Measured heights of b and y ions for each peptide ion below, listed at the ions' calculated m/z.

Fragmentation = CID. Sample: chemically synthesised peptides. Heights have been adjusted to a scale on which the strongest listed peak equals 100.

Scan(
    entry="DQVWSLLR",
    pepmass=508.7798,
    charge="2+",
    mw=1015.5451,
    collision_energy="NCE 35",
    productMz=[175.119,244.093,244.663,288.203,343.161,387.237,401.287,451.266,488.319,529.241,616.273,674.398,729.357,773.467,842.441],
    int=[5,62,6,11,45,2,6,5,31,14,3,100,5,69,6],
    annotation=["y1","b2","y4²⁺","y2","b3","y6²⁺","y3","y7²⁺","y4","b4","b5","y5","b6","y6","b7"]
)

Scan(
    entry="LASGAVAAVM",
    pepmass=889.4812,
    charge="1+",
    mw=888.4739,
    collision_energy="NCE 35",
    productMz=[329.182,400.219,499.287,570.325,641.362,705.360,740.430,776.397],
    int=[1,1,5,7,35,6,100,2],
    annotation=["b4","b5","b6","b7","b8","y8","b9","y9"]
)

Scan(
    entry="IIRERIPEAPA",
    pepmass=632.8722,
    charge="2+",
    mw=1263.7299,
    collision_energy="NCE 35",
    productMz=[227.175,258.145,334.714,383.277,387.187,439.782,441.738,484.240,504.303,512.319,519.788,539.822,576.330,588.348,597.324,668.420,753.425,781.504,882.468,1038.569],
    int=[12,16,44,9,9,9,2,5,100,21,95,35,16,95,81,12,19,12,12,5],
    annotation=["b2","y3","b5²⁺","b3","y4","b7²⁺","y8²⁺","y5","b8²⁺","b4","y9²⁺","b9²⁺","y10²⁺","b10²⁺","y6","b5","y7","b6","y8","y9"]
)

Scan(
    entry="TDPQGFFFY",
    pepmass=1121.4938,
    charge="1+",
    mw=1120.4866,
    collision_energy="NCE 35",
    productMz=[442.193,499.215,646.283,680.308,793.352,905.419,940.420],
    int=[1,3,29,1,61,78,100],
    annotation=["b4","b5","b6","y5","b7","y7","b8"]
)

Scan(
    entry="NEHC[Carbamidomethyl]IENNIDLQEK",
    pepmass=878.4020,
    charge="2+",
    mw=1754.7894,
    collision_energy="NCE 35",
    productMz=[276.155,381.152,404.214,517.298,541.182,620.257,632.325,654.266,688.330,740.828,745.409,756.859,783.309,805.349,821.380,859.452,897.352,973.495,1011.395,1102.537,1124.479,1215.622,1239.506,1352.590,1375.652,1480.649,1512.711,1609.691],
    int=[2,5,4,18,7,2,15,9,3,1,5,100,10,5,3,7,4,15,4,26,13,20,18,10,24,6,1,3],
    annotation=["y2","b3","y3","y4","b4","b10²⁺","y5","b5","y11²⁺","b12²⁺","y6","y12²⁺","b6","b13²⁺","y13²⁺","y7","b7","y8","b8","y9","b9","y10","b10","b11","y11","b12","y12","b13"]
)

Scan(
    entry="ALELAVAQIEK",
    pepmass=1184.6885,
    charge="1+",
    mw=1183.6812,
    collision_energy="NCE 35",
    productMz=[389.239,427.255,498.292,517.298,588.335,597.361,668.398,687.404,758.441,796.456,871.525,909.540,1000.567,1038.583,1113.651],
    int=[9,10,41,31,90,100,77,44,39,89,56,96,18,49,1],
    annotation=["y3","b4","b5","y4","y5","b6","b7","y6","y7","b8","y8","b9","y9","b10","y10"]
)

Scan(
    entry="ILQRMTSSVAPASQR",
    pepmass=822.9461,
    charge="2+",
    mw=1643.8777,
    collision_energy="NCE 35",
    productMz=[303.178,355.234,364.706,390.210,415.731,459.247,461.247,508.781,511.335,544.300,558.299,567.782,628.345,629.337,642.376,645.833,671.861,709.862,728.405,735.890,743.423,766.404,815.437,830.455,902.469,917.487,1003.517,1016.556,1087.593,1134.557,1255.683,1342.715,1470.773],
    int=[2,3,2,4,1,1,3,10,16,1,54,2,2,41,5,8,2,11,15,1,7,5,24,2,32,8,40,31,100,52,14,7,20],
    annotation=["y2","b3","y7²⁺","y3","b7²⁺","b8²⁺","y4","b9²⁺","b4","b10²⁺","y5","y11²⁺","b12²⁺","y6","b5","y12²⁺","b13²⁺","y13²⁺","y7","b14²⁺","b6","y14²⁺","y8","b7","y9","b8","y10","b9","b10","y11","b12","b13","b14"]
)

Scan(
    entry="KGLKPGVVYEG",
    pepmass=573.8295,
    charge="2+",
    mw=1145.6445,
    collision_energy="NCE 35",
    productMz=[186.124,205.082,262.681,299.208,340.726,368.145,390.261,424.729,427.303,467.214,471.792,481.271,509.782,524.355,536.313,581.377,680.445,720.356,779.514,848.451,942.577,961.535,1018.557],
    int=[2,5,6,11,1,27,4,1,59,8,35,10,3,5,100,2,37,61,88,7,41,4,52],
    annotation=["b2","y2","b5²⁺","b3","b7²⁺","y3","b8²⁺","y8²⁺","b4","y4","b9²⁺","y9²⁺","y10²⁺","b5","b10²⁺","b6","b7","y7","b8","y8","b9","y9","y10"]
)

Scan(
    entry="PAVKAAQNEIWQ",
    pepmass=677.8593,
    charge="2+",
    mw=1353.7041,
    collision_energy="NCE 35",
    productMz=[268.166,333.156,333.700,396.261,446.240,455.243,467.298,511.785,538.335,575.282,593.814,604.825,666.393,689.325,780.436,817.384,888.421,909.479,959.458,1022.563,1087.553,1186.621,1208.642],
    int=[2,36,5,3,4,5,4,9,9,3,2,27,7,2,6,5,3,11,3,100,2,1,31],
    annotation=["b3","y2","b7²⁺","b4","y3","b9²⁺","b5","b10²⁺","b6","y4","y10²⁺","b11²⁺","b7","y5","b8","y6","y7","b9","y8","b10","y9","y10","b11"]
)